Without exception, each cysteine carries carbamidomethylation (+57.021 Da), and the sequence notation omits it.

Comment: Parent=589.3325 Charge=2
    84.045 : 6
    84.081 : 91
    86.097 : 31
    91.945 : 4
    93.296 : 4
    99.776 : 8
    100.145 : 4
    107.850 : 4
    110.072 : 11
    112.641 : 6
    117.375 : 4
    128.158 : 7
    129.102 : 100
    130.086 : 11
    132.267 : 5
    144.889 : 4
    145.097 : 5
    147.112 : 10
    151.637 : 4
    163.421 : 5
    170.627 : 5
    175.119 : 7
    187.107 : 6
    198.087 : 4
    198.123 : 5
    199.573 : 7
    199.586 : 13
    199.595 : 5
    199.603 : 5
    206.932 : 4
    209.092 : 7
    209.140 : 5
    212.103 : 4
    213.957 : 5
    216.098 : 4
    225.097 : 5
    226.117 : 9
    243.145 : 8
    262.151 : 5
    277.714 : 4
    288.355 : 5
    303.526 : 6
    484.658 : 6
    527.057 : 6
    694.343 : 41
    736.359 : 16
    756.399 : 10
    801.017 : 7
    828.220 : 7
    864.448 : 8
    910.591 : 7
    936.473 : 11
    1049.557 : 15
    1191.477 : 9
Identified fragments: 147.112 y_1+; 694.343 y_6+; 936.473 y_8+; 1049.557 y_9+; 129.102 y_1-H2O+; 130.086 y_1-NH3+; 84.045 immonium E-H2O; 84.081 immonium K-NH3; 86.097 immonium L/I
ID: KLNKPFSSEK - very likely, 90%
Mods: none; Monoisotopic mass: 1176.6503 Da; Mass error: +0.1 ppm; Bonds covered: 4 of 9; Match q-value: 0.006

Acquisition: Species sampled: Schistosoma mansoni. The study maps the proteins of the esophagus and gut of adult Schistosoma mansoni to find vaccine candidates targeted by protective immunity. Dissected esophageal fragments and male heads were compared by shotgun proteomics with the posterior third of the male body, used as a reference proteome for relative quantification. Conditions of this sample: material: esophageal fragment; time: adult, 45 days after mouse infection. Peptides were produced with trypsin as the protease.